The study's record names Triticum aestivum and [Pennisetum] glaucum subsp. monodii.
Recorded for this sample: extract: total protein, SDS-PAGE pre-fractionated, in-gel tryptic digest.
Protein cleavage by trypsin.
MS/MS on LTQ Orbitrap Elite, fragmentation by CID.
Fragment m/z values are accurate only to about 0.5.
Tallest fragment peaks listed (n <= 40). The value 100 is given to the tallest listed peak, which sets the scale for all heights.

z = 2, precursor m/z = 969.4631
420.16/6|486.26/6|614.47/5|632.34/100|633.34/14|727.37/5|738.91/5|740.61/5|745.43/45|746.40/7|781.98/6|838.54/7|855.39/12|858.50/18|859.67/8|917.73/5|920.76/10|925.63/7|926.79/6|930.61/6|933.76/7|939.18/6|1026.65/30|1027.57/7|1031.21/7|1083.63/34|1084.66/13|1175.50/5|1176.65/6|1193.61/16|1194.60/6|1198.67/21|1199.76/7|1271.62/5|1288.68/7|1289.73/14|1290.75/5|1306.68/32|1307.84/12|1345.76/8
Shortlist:
- YIDSNFDGPALLPDDSAK | 0.90
PTMs: none
Chemical formula: C86H128N20O31
Theoretical neutral mass: 1936.9054 Da
Intensity explained: 84%
Observed mass: 1936.912 Da
Order taken from the database: Y1-N5, P9-A10, P13-D14, D15-K18
Fragment matches: y4 420.16 | y6 632.34 | y7 745.43 | y8 858.50 | y10 1026.65 | y11 1083.63 | y12 1198.67 | y13 1345.76 | b7 855.39 | b11 1193.61 | b12 1306.68 | y6-H2O 614.47 | y7-H2O 727.37 | b11-H2O 1175.50 | b11-NH3 1176.65 | b12-H2O 1288.68 | b12-NH3 1289.73 | y6 M+1 633.34 | y7 M+1 746.40 | y8 M+1 859.67 | y10 M+1 1027.57 | y11 M+1 1084.66 | b11 M+1 1194.60 | y12 M+1 1199.76 | b12-NH3 M+1 1290.75 | b12 M+1 1307.84